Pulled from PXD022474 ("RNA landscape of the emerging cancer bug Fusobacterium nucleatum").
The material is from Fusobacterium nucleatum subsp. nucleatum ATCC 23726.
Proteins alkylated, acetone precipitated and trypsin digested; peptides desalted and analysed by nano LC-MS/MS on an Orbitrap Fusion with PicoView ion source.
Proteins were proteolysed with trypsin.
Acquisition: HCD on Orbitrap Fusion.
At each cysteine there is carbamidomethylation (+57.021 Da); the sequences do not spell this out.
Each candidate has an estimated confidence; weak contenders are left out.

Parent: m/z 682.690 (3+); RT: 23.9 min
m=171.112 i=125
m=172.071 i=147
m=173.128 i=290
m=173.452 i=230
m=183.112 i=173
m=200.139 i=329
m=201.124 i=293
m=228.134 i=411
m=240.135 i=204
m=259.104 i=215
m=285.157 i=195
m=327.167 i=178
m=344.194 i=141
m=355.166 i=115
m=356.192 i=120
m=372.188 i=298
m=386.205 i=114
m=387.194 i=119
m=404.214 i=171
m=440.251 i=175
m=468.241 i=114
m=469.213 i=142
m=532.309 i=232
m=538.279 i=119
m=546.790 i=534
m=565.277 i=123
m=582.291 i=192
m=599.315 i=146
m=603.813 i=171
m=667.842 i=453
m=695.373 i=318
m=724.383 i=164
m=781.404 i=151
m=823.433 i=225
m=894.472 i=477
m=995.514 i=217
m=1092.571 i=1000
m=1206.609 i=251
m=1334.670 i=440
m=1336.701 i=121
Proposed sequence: LSGNLNIGANPTAQYKQEK (high, 99%)
Mods: none
Chemical formula: C88H144N26O30
Monoisotopic mass: 2045.0542 Da
Cleavages seen: 13 of 18
Source protein: Outer membrane protein transport protein, Ompp1/FadL/TodX family (HMPREF0397_0080, D5RA45)
Protein's organism: Fusobacterium nucleatum
Neutral mass: 2045.048 Da
Peak annotations: y9 (1092.571), y9++ (546.790), y7 (894.472), y12++ (667.842), y12 (1334.670), internal-NL (228.134), internal-NL-CO (200.139), y5 (695.373), b4 (372.188), b2 (201.124), a2 (173.128), y10 (1206.609), y4 (532.309), y6 (823.433), y8 (995.514), internal-SGN (259.104), b3-H2O (240.135), internal-GNL (285.157), b6-NH3 (582.291), b2-H2O (183.112), y10++ (603.813), y3 (404.214), y13++ (724.383), y14++ (781.404), internal-GN (172.071), b6 (599.315), a4 (344.194), internal-IG (171.112), internal-NIGA (356.192), y3-NH3 (387.194), y9-NH3++ (538.279), b4-NH3 (355.166), y3-H2O (386.205), b5-NH3 (468.241)